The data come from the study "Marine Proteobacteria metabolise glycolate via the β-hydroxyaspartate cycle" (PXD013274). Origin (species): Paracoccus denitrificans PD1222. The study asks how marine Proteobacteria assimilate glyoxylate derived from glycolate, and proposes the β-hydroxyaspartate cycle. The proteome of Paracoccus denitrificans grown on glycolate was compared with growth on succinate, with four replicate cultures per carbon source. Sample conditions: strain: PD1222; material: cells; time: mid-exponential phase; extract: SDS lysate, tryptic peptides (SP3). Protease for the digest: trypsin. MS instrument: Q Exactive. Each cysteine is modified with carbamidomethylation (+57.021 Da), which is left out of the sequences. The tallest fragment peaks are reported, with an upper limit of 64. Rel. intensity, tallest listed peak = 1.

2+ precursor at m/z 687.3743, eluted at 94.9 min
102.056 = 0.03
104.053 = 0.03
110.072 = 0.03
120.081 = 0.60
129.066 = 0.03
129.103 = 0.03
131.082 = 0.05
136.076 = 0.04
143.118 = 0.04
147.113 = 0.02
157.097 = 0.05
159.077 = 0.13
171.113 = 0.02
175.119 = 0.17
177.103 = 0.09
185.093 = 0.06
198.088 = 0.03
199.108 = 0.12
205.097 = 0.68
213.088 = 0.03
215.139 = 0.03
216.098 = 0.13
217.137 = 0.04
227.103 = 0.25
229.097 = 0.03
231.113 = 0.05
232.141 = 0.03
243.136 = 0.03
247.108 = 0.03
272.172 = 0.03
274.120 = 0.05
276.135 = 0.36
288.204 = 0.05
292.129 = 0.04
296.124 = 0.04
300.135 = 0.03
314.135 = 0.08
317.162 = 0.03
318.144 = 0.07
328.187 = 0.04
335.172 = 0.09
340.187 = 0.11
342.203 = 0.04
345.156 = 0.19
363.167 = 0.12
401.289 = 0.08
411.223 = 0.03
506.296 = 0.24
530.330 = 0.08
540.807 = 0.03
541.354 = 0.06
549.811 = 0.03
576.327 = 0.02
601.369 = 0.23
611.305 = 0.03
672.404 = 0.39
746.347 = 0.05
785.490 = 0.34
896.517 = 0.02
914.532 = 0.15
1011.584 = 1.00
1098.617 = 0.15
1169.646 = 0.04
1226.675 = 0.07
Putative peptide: FGASPELAAELLR
Confidence: firm, 99%
Modified residues: none | Molecular formula: C62H100N16O19 | Monoisotopic mass: 1372.7351 Da | Precursor error: -0.7 ppm | Explained intensity: 88% | Backbone bonds with an ion: 12 of 12 | Protein: ornithine decarboxylase (Pden_2321, A1B4G8) | Species: Paracoccus denitrificans | Precursor neutral mass: 1372.734 Da | Residues whose order the peaks leave open: none
Annotation:
102.056 = 0.03 "imm E"
104.053 = 0.03 "unknown"
110.072 = 0.03 "unknown"
120.081 = 0.60 "imm F"
129.066 = 0.03 "internal GA"
129.103 = 0.03 "unknown"
131.082 = 0.05 "internal AS-CO"
136.076 = 0.04 "unknown"
143.118 = 0.04 "unknown"
147.113 = 0.02 "unknown"
157.097 = 0.05 "internal SP-CO"
159.077 = 0.13 "internal AS"
171.113 = 0.02 "unknown"
175.119 = 0.17 "y1"
177.103 = 0.09 "a2"
185.093 = 0.06 "internal SP"
198.088 = 0.03 "internal GAS-H2O"
199.108 = 0.12 "internal PE-CO"
205.097 = 0.68 "b2"
213.088 = 0.03 "unknown"
215.139 = 0.03 "internal EL-CO"
216.098 = 0.13 "internal GAS"
217.137 = 0.04 "unknown"
227.103 = 0.25 "internal PE"
229.097 = 0.03 "unknown"
231.113 = 0.05 "unknown"
232.141 = 0.03 "unknown"
243.136 = 0.03 "internal EL"
247.108 = 0.03 "unknown"
272.172 = 0.03 "unknown"
274.120 = 0.05 "unknown"
276.135 = 0.36 "b3"
288.204 = 0.05 "y2"
292.129 = 0.04 "unknown"
296.124 = 0.04 "internal SPE-H2O"
300.135 = 0.03 "unknown"
314.135 = 0.08 "internal SPE"
317.162 = 0.03 "unknown"
318.144 = 0.07 "unknown"
328.187 = 0.04 "unknown"
335.172 = 0.09 "a4"
340.187 = 0.11 "internal PEL"
342.203 = 0.04 "unknown"
345.156 = 0.19 "b4-H2O"
363.167 = 0.12 "b4"
401.289 = 0.08 "y3"
411.223 = 0.03 "internal PELA"
506.296 = 0.24 "y9^2+"
530.330 = 0.08 "y4"
540.807 = 0.03 "y10-H2O^2+"
541.354 = 0.06 "unknown"
549.811 = 0.03 "y10^2+"
576.327 = 0.02 "y11-H2O^2+"
601.369 = 0.23 "y5"
611.305 = 0.03 "internal PELAAE"
672.404 = 0.39 "y6"
746.347 = 0.05 "unknown"
785.490 = 0.34 "y7"
896.517 = 0.02 "y8-H2O"
914.532 = 0.15 "y8"
1011.584 = 1.00 "y9"
1098.617 = 0.15 "y10"
1169.646 = 0.04 "y11"
1226.675 = 0.07 "y12"